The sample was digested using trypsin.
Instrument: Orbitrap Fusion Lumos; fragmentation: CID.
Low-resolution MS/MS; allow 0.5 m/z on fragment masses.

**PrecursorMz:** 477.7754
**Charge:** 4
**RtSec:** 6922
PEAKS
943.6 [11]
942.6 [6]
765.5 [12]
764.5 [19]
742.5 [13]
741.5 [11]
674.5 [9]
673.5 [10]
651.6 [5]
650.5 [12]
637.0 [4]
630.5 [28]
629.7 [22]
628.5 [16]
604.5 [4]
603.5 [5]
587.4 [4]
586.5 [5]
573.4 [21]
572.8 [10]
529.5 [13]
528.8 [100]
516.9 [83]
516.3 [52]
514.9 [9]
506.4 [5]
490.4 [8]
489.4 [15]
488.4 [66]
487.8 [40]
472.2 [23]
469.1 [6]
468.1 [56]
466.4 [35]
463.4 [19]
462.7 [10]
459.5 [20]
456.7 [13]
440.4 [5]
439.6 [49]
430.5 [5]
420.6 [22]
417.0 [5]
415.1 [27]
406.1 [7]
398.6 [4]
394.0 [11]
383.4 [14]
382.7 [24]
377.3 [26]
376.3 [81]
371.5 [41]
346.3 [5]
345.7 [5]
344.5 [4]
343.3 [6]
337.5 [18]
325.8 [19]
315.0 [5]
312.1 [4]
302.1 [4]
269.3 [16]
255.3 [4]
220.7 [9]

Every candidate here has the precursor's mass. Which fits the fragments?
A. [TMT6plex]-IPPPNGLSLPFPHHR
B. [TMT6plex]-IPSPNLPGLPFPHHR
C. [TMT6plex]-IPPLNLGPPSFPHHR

Answer: C

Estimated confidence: 0.99
Peak annotations:
m/z 468.1: b7 2+
m/z 516.3: y9 2+ or b8 2+
m/z 439.6: y7 2+
m/z 487.8: y8 2+
m/z 325.8: y8 3+ or b4 2+
m/z 764.5: b5
m/z 650.5: b4
m/z 765.5: b5 iso1
m/z 572.8: y10 2+
m/z 343.3: b1
m/z 651.6: b4 iso1
m/z 312.1: y2